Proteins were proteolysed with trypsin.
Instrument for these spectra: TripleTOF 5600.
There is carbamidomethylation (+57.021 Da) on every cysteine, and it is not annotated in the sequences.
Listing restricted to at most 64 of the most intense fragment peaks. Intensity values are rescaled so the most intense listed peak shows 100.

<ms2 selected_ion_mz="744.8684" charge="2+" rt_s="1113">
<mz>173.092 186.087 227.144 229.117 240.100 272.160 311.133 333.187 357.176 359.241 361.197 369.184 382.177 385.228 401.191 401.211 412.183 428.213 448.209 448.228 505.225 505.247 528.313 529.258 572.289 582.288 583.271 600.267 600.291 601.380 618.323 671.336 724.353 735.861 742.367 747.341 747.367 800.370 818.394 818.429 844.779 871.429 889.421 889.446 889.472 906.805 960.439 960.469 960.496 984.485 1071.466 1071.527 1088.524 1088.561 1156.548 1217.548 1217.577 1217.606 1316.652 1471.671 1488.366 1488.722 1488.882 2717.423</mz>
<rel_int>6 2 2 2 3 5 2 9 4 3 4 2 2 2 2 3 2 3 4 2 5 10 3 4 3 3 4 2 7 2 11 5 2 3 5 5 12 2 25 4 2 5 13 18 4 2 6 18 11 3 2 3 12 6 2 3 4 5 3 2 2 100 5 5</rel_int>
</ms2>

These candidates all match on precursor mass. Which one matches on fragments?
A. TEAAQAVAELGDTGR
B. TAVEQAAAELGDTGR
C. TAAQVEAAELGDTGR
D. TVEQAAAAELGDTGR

B = TAVEQAAAELGDTGR. Count of matched b and y ions: 10 for A, 20 for B, 14 for C and 14 for D.

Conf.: 99%
Peaks accounted for: prec (1488.72), y8 (818.39), y9 (889.45), y10 (960.47), y11 (1088.52), y7 (747.37), y6 (618.32), y3 (333.19), b6 (600.29), b2 (173.09), b3 (272.16), b8 (742.37), b7 (671.34), b9 (871.43), y12 (1217.58), int. VEQ (357.18), b5 (529.26), y4 (448.21), b6-NH3 (583.27), prec-H2O(2+) (735.86), b10 (984.49), b4 (401.21), int. AVEQ (428.21), y13 (1316.65), b6-H2O (582.29), y11-NH3 (1071.53), int. VE (229.12), b8-H2O (724.35), y8-NH3(2+) (401.19), b12 (1156.55)